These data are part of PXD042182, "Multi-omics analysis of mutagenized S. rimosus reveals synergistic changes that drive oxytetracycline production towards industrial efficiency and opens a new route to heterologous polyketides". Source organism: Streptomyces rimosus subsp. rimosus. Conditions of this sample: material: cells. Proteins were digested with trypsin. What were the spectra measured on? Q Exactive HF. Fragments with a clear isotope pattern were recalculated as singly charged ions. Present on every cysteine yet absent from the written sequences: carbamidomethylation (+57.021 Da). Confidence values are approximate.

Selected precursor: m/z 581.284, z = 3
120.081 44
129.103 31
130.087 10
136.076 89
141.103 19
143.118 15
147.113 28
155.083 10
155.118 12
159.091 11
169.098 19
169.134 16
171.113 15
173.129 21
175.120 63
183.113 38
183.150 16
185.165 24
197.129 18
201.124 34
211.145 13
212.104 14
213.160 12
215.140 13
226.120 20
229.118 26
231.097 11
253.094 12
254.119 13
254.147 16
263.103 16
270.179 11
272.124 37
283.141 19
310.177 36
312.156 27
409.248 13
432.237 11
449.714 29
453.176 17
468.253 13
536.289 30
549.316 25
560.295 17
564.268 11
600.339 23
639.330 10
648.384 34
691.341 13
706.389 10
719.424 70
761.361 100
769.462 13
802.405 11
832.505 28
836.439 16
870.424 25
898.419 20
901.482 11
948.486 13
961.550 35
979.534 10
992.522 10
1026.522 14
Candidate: VHAVELSDEAMQWAR - probable
Modified residues: none | Intensity explained: 10% | Bonds covered: 5 of 14 | Source protein: Release factor glutamine methyltransferase (prmC2, A0ABY3YY74) | Residues: 157-171 | Species: Streptomyces rimosus | Precursor neutral mass: 1740.830 Da
Labelled peaks: 159.091 Imm-W, 175.120 y1, 432.237 y3, 536.289 b5, 560.295 y4, 691.341 y5